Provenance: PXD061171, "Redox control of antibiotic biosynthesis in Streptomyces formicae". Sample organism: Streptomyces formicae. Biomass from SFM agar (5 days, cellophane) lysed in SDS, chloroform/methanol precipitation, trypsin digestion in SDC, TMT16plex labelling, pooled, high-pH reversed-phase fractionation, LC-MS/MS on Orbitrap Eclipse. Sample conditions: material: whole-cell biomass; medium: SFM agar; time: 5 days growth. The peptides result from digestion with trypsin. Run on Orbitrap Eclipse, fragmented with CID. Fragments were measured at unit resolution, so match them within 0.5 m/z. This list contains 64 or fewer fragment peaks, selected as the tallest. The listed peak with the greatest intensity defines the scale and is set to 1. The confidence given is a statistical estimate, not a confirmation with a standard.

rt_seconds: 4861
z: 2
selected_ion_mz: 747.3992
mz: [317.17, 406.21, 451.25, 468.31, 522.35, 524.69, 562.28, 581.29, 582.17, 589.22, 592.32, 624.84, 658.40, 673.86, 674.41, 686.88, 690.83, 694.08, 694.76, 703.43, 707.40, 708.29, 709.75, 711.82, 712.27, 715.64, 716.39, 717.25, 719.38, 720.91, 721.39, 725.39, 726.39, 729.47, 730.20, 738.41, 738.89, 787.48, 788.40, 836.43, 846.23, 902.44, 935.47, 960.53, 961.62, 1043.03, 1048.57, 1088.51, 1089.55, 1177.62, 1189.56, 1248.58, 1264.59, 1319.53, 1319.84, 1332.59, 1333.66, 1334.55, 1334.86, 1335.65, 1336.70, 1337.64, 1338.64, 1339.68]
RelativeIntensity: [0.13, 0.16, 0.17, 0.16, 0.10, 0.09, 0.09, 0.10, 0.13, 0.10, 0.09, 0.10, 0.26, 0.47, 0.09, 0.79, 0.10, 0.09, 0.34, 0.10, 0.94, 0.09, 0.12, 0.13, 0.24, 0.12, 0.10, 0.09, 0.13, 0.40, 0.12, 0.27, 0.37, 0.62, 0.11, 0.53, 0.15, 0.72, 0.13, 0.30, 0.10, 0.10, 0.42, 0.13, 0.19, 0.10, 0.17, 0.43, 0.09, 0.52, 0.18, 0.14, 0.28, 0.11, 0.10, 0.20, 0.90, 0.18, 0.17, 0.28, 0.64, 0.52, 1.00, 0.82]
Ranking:
- [TMTpro]-TWDEVLEAAR (almost certain, 99%)
Mods: a TMTpro tag on the N-terminus | Chemical formula: C60[13C]7H105N15[15N]2O21 | Matched intensity: 31% | Cleavages seen: 9 of 9 | Protein match: N-Acetyl-D-glucosamine ABC transport system, sugar-binding protein (KY5_5558c, A0A291QGC8) | Protein positions: 179-188 | Organism: Streptomyces formicae | Order not shown by the fragments: none
Assignments: y3 +AAR 317.17, y6 +VLE 658.40, y7 +E 787.48, y8 +D 902.44, y9 +W 1088.51, b1 +[TMTpro]-T 406.21, b2 +W 592.32, b3 +D 707.40, b4 +E 836.43, b5 +V 935.47, b6 +L 1048.57, b7 +E 1177.62, b8 +A 1248.58, b9 +A 1319.84, precursor-18(2+) 738.41, b3 M+1 708.29, y7 M+1 788.40, y9 M+1 1089.55